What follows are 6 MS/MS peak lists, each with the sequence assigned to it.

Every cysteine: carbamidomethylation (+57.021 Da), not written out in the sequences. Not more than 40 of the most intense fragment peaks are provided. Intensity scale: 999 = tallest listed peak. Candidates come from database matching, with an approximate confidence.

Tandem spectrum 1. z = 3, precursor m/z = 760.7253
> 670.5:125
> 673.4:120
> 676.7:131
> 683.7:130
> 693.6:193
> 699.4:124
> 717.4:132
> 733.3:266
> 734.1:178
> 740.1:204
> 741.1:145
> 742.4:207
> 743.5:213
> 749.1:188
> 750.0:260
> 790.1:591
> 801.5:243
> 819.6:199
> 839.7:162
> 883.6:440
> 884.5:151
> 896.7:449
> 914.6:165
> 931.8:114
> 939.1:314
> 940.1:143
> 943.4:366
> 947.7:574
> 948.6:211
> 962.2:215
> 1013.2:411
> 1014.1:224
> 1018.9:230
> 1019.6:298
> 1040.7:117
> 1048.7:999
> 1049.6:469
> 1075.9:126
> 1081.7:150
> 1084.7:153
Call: IAAMQEEDVEHLLQNTGIIR
Confidence in the match: 90%
Modified residues: none | Monoisotopic mass: 2279.1580 Da | Matched intensity: 29% | Stretches of unproven order: I1-A2, E6-L12, N15-R20
Matched peaks: y6 673.4, y7 801.5, y15²⁺ 883.6, y8 914.6, y16²⁺ 947.7, y17²⁺ 1013.2, y18²⁺ 1048.7

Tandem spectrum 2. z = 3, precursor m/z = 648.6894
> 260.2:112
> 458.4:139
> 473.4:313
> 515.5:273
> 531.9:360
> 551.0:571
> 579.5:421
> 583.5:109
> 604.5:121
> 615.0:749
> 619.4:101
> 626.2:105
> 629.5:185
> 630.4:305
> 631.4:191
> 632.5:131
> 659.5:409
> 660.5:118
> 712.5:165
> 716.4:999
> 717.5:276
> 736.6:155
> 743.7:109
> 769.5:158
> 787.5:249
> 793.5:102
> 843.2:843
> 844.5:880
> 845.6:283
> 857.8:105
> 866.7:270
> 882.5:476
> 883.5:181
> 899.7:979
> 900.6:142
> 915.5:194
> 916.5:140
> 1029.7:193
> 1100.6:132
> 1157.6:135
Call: IINELEGIFAGAGWNVIK
Confidence in the match: 99%
Modified residues: none | Monoisotopic mass: 1943.0516 Da | Matched intensity: 85% | Stretches of unproven order: I1-L5, N15-V16
Matched peaks: y2 260.2, y9²⁺ 458.4, y4 473.4, b9²⁺ 515.5, y10²⁺ 531.9, b10²⁺ 551.0, b11²⁺ 579.5, b5 583.5, b12²⁺ 615.0, y5 659.5, y5+i 660.5, b6 712.5, y6 716.4, y6+i 717.5, b14²⁺ 736.6, b7 769.5, y7 787.5, b15²⁺ or y15-H2O²⁺ 793.5, b16²⁺ 843.2, y8 844.5, y8+i 845.6, b8 882.5, b8+i 883.5, b17²⁺ 899.7, y9 915.5, y9+i 916.5, b9 1029.7, b10 1100.6, b11 1157.6

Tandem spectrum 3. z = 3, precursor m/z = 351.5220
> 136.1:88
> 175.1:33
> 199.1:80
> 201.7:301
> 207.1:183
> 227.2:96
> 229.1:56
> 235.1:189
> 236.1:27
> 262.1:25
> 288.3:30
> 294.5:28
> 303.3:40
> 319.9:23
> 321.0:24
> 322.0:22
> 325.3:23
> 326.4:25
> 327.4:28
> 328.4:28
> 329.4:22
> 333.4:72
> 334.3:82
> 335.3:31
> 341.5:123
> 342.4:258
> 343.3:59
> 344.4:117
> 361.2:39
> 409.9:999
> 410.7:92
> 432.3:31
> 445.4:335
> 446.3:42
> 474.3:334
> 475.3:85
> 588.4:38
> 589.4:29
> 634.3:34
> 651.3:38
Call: YAMVADVKR
Confidence in the match: 99%
Modified residues: none | Monoisotopic mass: 1051.5485 Da | Matched intensity: 56% | Stretches of unproven order: A5-D6
Matched peaks: imm Y 136.1, y1 175.1, y3²⁺ 201.7, a2 207.1, b2 235.1, y2 303.3, y6²⁺ 344.4, y7²⁺ 409.9, y8²⁺ 445.4, y5 588.4, b6 651.3

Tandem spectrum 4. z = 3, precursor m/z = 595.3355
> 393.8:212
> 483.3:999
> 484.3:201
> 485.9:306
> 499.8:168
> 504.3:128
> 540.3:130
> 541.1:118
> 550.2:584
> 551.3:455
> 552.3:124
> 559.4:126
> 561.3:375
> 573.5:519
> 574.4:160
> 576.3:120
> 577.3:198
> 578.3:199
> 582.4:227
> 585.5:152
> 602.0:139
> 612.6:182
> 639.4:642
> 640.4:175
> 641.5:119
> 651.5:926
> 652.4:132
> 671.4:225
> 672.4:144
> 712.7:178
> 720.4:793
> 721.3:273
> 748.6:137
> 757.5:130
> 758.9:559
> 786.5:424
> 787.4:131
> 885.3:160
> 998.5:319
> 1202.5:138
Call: VLFPEIDALFGVPAPAK
Confidence in the match: 90%
Modified residues: none | Monoisotopic mass: 1782.9920 Da | Matched intensity: 51% | Stretches of unproven order: V1-D7, P13-K17
Matched peaks: y8²⁺ 393.8, y5 483.3, y5+i 484.3, y10²⁺ 485.9, b9²⁺ 499.8, b10²⁺ 573.5, y6 582.4, b11²⁺ 602.0, y7 639.4, y7+i 640.4, b12²⁺ 651.5, a6 671.4, y8 or y15²⁺ 786.5, b8 885.3, b9 998.5, b11 1202.5

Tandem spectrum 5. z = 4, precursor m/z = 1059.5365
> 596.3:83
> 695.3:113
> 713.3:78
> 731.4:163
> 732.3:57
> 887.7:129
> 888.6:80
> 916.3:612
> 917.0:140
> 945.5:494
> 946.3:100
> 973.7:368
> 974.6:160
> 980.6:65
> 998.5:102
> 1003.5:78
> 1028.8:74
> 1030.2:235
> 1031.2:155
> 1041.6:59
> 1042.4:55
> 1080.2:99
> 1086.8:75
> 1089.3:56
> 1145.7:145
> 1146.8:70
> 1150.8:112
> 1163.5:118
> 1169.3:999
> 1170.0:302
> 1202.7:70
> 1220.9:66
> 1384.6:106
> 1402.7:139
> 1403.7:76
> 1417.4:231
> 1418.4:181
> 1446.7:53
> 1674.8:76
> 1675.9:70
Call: ADDGSVSVPGIFASVPYCIQLLDGPYVETAPEVVAAFRPK
Confidence in the match: 90%
Modified residues: only the fixed ones | Monoisotopic mass: 4234.1296 Da | Matched intensity: 67% | Stretches of unproven order: A1-V8, P9-I11, F12-V15, P16-I19, G24-E32, V33-K40
Matched peaks: b8-H2O 713.3, b8 731.4, b8+i 732.3, y8 or y16²⁺ 887.7, y17²⁺ 916.3, y25³⁺ 945.5, y18²⁺ 973.7, b11-H2O 980.6, b11 998.5, y19²⁺ 1030.2, b21-H2O²⁺ or y29³⁺ 1080.2, y20²⁺ 1086.8, b21²⁺ 1089.3, b12 or b22²⁺ 1145.7, y21²⁺ 1150.8, y32³⁺ 1169.3, b15 1402.7, b15+i 1403.7, y25²⁺ 1417.4, b32²⁺ 1674.8

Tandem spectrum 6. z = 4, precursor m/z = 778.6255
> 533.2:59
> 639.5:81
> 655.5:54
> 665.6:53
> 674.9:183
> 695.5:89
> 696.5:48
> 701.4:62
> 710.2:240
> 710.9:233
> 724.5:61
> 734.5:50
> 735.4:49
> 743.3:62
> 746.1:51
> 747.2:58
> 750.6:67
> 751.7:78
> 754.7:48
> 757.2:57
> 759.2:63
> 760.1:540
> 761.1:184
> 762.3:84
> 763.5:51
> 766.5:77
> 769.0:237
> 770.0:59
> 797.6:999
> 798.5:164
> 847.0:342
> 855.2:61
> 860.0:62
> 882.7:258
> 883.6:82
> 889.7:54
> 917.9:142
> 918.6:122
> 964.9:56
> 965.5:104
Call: FADSEASFHDAVAAVGFPCIVKPVMSSSGK
Confidence in the match: 90%
Modified residues: only the fixed ones | Monoisotopic mass: 3110.4841 Da | Matched intensity: 58% | Stretches of unproven order: F1-A2, D3-V12, F17-K30
Matched peaks: b13²⁺ 674.9, y7 or y13²⁺ 695.5, b14²⁺ 710.2, b15²⁺ 760.1, y14²⁺ 769.0, y15²⁺ 797.6, y16²⁺ 847.0, y17²⁺ 882.7, y18²⁺ 917.9, y28³⁺ 965.5

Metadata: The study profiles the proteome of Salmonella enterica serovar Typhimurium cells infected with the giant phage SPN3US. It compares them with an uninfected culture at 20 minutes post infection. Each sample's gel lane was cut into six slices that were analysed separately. The proteins had been digested by trypsin. Instrument: LTQ Orbitrap Velos. Fragment tolerance: 0.5 m/z.